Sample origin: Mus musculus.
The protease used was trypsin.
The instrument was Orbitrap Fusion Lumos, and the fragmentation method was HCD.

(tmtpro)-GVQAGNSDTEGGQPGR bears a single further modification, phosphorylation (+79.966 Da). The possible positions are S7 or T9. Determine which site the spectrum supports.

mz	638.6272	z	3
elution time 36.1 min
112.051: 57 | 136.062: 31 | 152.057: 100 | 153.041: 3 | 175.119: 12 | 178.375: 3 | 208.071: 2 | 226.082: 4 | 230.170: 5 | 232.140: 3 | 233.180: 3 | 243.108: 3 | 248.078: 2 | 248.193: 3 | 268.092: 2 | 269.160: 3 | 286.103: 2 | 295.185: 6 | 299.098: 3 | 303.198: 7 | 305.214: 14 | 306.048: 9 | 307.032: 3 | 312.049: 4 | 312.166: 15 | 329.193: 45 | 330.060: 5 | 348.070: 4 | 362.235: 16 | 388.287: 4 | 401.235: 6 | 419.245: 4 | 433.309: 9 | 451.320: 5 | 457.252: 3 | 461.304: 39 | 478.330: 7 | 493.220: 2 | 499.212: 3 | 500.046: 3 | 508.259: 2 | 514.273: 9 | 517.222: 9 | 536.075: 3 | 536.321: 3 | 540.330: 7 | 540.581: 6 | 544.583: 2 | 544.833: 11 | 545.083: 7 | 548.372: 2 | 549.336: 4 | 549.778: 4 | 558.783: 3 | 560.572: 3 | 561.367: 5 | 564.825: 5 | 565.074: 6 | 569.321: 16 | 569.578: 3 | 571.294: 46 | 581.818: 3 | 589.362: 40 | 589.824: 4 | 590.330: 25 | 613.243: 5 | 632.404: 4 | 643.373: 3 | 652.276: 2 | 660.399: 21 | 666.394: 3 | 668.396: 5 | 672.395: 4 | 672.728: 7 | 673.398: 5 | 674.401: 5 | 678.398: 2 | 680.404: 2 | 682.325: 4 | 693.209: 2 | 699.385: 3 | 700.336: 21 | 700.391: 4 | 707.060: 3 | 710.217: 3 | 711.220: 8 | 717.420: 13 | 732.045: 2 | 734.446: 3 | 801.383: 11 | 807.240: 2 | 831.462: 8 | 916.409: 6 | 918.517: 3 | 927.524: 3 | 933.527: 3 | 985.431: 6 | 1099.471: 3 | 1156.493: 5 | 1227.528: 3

The modification resides on S7; written in full, (tmtpro)-GVQAGNS(ph)DTEGGQPGR. Fits S7, not T9: y8 at 801.383 and y9 at 916.409.

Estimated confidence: confident
Annotation: y1 175.119; y2 232.140; y3 329.193; y4 457.252; y5 514.273; y6 571.294; y7 700.336; y8 801.383; y9 916.409; b1 362.235; b2 461.304; b3 589.362; b4 660.399; b5 717.420; b6 831.462; y3-NH3 312.166; y7-H2O 682.325; y10-H3PO4 985.431; y10-H3PO4²⁺ 493.220; y11-H3PO4 1099.471; y12-H3PO4 1156.493; y13-H3PO4 1227.528; b4-NH3 643.373; b5-NH3 700.391; a2 433.309; a3 561.367; a4 632.404; int(AGN) 243.108; whole tag 305.214